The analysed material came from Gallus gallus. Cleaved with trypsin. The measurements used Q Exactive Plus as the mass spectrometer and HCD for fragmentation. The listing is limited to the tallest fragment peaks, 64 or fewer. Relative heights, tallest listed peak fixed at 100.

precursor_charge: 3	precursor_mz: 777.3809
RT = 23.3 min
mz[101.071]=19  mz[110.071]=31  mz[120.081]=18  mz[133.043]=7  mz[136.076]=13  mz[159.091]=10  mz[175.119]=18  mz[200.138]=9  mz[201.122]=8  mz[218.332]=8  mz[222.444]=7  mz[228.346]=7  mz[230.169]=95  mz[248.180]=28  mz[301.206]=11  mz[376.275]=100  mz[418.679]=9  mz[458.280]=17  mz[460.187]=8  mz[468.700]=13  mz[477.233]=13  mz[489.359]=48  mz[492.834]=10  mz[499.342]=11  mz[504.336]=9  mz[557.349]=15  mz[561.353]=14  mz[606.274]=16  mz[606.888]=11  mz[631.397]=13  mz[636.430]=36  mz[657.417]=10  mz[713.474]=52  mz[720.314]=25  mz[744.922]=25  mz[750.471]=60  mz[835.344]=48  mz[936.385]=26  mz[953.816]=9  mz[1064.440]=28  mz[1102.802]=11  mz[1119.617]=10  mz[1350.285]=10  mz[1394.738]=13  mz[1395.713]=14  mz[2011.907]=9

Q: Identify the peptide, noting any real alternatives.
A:
* (tmt)-SC(cam)ENDTQSSDNINFLK(tmt) (prob. 99%)

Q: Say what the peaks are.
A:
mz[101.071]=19[imm. Q]  mz[110.071]=31[unassigned]  mz[120.081]=18[imm. F]  mz[133.043]=7[imm. C(cam)]  mz[136.076]=13[unassigned]  mz[159.091]=10[unassigned]  mz[175.119]=18[unassigned]  mz[200.138]=9[unassigned]  mz[201.122]=8[unassigned]  mz[218.332]=8[unassigned]  mz[222.444]=7[unassigned]  mz[228.346]=7[unassigned]  mz[230.169]=95[intact tag]  mz[248.180]=28[unassigned]  mz[301.206]=11[unassigned]  mz[376.275]=100[y1]  mz[418.679]=9[unassigned]  mz[458.280]=17[unassigned]  mz[460.187]=8[unassigned]  mz[468.700]=13[unassigned]  mz[477.233]=13[b2]  mz[489.359]=48[y2]  mz[492.834]=10[unassigned]  mz[499.342]=11[unassigned]  mz[504.336]=9[unassigned]  mz[557.349]=15[unassigned]  mz[561.353]=14[unassigned]  mz[606.274]=16[b3]  mz[606.888]=11[unassigned]  mz[631.397]=13[unassigned]  mz[636.430]=36[y3]  mz[657.417]=10[unassigned]  mz[713.474]=52[unassigned]  mz[720.314]=25[b4]  mz[744.922]=25[unassigned]  mz[750.471]=60[y4]  mz[835.344]=48[b5]  mz[936.385]=26[b6]  mz[953.816]=9[unassigned]  mz[1064.440]=28[b7]  mz[1102.802]=11[unassigned]  mz[1119.617]=10[unassigned]  mz[1350.285]=10[unassigned]  mz[1394.738]=13[y10]  mz[1395.713]=14[unassigned]  mz[2011.907]=9[unassigned]

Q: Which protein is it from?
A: phosphatidylinositol-3,4,5-trisphosphate 5-phosphatase (INPPL1A, A0A8V0X4G9), residues 375 to 390.